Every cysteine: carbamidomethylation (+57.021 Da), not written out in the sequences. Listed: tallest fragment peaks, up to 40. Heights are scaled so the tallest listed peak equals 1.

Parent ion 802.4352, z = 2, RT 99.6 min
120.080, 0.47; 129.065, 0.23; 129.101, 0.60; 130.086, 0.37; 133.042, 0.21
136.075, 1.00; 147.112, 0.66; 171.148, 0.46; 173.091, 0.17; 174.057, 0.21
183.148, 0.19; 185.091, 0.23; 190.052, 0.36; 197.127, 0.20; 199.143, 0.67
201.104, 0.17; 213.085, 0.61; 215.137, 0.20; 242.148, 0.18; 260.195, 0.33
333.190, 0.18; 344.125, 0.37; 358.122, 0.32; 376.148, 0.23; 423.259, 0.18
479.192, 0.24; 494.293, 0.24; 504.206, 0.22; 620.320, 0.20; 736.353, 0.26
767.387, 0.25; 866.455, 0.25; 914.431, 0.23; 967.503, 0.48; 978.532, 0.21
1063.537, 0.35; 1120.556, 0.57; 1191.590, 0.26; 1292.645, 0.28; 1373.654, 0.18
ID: VVLTAGPAQFGTDLSK
Match probability: 98%
Modifications: none; Chemical formula: C72H118N18O23; Precursor error: -3.7 ppm; Matched intensity: 39%; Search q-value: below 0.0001; Organism: Sparus aurata; Measured neutral mass: 1602.856 Da; Stretches of unproven order: P7-Q9, G11-S15
Peak annotations: y1 at 147.112, y6 at 620.320, y7 at 767.387, y10 at 1063.537, y11 at 1120.556, y12 at 1191.590, y13 at 1292.645, b2 at 199.143, y1-H2O at 129.101, y1-NH3 at 130.086, a2 at 171.148, imm F at 120.080
Another precursor seems to contribute: MPDYQTSAVDAYLK, 2+, precursor 801.38. Ions: y2 at 260.195, b3 at 344.125, y3 at 423.259, y4 at 494.293, y8 at 866.455, y9 at 967.503, y12 at 1373.654

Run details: Organism: Sparus aurata. Experimental condition: material: skin mucus; treatment: repeated net-handling. The digesting enzyme was trypsin. Recorded on Q Exactive.